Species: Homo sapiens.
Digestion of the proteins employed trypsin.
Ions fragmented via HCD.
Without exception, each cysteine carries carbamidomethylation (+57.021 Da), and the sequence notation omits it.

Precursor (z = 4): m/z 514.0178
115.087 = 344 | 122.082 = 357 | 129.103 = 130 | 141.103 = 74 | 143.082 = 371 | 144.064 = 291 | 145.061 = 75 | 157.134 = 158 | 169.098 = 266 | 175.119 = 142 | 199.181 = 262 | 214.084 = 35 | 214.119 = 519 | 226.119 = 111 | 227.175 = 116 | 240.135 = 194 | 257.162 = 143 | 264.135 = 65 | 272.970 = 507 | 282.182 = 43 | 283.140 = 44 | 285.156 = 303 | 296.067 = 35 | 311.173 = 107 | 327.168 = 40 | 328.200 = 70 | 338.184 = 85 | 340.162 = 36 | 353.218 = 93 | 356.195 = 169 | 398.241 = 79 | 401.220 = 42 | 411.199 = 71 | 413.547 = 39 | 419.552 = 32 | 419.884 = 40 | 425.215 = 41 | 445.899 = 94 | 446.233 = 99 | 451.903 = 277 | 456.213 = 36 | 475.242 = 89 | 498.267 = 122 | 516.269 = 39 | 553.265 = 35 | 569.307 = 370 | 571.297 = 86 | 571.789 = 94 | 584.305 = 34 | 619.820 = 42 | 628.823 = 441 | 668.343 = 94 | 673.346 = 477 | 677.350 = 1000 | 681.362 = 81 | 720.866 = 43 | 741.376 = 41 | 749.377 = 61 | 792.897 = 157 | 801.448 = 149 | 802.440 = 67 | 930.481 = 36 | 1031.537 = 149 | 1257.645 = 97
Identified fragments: y1 175.119, y2 338.184, y3 475.242, y5 673.346, y6^2 401.220, y7 930.481, y8 1031.537, y8^2 516.269, y10^2 628.823, y10^3 419.552, y11^2 677.350, y11^3 451.903, y12^2 720.866, y13^2 749.377, y14^2 792.897, b2 143.082, b3 214.119, b4 285.156, b5 356.195, y9-18^2 571.297, y9-17^2 571.789, y10-18^2 619.820, y11-18^2 668.343, a2 115.087, a4 257.162, a5 328.200, int(SG) 145.061, int(PQ) 226.119, int(PQT) 327.168, int(PQTE) 456.213, int(PPQTE) 553.265, int(PQTEK) 584.305, int(PPQTEK) 681.362, y10^3 M+1 419.884
Top candidate: AAAAALSGSPPQTEKPTHYR, probability 99%
Elemental formula: C89H141N27O29; Calculated monoisotopic mass: 2052.0389 Da; Error: +1.6 ppm; Explained intensity: 59%; Residues whose order the peaks leave open: P11-Q12, P16-T17